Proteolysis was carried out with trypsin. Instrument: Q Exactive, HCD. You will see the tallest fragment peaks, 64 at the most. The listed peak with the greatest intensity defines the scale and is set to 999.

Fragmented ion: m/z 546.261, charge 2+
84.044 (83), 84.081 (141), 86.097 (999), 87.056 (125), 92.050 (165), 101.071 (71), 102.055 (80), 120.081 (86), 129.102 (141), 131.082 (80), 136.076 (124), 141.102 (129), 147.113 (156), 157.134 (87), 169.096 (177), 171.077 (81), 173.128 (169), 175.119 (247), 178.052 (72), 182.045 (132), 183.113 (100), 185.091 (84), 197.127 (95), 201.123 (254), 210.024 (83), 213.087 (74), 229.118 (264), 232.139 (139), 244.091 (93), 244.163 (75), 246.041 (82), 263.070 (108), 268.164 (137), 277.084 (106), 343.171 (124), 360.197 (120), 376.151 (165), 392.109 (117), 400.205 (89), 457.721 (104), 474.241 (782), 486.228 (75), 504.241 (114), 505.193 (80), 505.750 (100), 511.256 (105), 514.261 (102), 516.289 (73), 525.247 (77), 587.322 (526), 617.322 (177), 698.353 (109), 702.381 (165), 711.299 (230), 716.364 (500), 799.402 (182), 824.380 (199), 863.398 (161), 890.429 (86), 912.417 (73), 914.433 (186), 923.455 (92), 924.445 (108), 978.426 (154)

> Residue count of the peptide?
It has 9 residues.

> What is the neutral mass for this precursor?
M = (m/z − 1.00728) × 2 = 1090.507 Da.

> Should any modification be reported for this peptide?
Yes. The peptide carries the following: oxidation on M3.

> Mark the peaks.
175.119 -> y1, 232.139 -> y2, 360.197 -> y3, 474.241 -> y4, 587.322 -> y5, 716.364 -> y6, 863.398 -> y7, 978.426 -> y8, 229.118 -> b2, 376.151 -> b3, 505.193 -> b4, 343.171 -> y3-17, 698.353 -> y6-18, 799.402 -> y7-64, 914.433 -> y8-64, 201.123 -> a2, 514.261 -> precursor-64^2+, 263.070 -> DM[Oxidation] internal, 277.084 -> M[Oxidation]E internal, 392.109 -> DM[Oxidation]E internal, 84.044 -> Imm-E-18, 86.097 -> Imm-L/I, 87.056 -> Imm-N, 101.071 -> Imm-Q, 102.055 -> Imm-E

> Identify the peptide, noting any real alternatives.
- LDM[Oxidation]EINQGR - 0.99